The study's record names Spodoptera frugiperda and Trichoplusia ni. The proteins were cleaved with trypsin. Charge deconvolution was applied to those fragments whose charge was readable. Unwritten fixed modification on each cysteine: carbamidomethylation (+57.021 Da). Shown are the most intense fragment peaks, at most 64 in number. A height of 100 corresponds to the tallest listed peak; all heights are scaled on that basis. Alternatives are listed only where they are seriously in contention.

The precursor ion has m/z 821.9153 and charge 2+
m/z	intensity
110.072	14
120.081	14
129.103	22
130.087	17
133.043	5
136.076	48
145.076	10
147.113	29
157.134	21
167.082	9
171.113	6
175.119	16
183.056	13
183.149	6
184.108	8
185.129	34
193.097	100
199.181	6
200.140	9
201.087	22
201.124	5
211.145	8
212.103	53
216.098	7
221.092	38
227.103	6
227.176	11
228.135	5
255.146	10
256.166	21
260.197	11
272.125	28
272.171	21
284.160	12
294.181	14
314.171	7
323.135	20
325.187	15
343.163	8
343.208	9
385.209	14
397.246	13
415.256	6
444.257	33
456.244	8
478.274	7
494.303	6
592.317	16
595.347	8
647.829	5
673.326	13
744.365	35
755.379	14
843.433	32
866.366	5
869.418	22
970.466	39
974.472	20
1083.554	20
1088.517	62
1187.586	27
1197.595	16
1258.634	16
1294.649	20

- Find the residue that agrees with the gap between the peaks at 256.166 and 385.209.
  The difference is 129.043, which corresponds to glutamate (E), residue mass 129.043.

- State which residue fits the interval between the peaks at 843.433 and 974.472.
  A difference of 131.039 is observed; it matches methionine (M), residue mass 131.040.

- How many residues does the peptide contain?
  Peptide length = 16 residues.

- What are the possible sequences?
  ALAEAVNMVANDTAPR [0.99]

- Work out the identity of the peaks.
  a2+ at 157.134, y1+ at 175.119, b2+ at 185.129, y2-NH3+ at 255.146, b3+ at 256.166, internal AEA at 272.125, y2+ at 272.171, internal LAE at 314.171, y3+ at 343.208, b4+ at 385.209, y4+ at 444.257, b5+ at 456.244, y6+ at 673.326, y7+ at 744.365, y8+ at 843.433, y9+ at 974.472, y10+ at 1088.517, y11+ at 1187.586, y12+ at 1258.634

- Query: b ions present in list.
  b2, b3, b4 and b5.

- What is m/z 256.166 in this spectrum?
  m/z 256.166 = b3+; the first 3 residues (ALA), charge 1+.

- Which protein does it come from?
  10-formyltetrahydrofolate dehydrogenase (LOC118274544, A0A9R0DCA3, Spodoptera frugiperda), residues 189 to 204 (not unique: other genes encoding it, 1).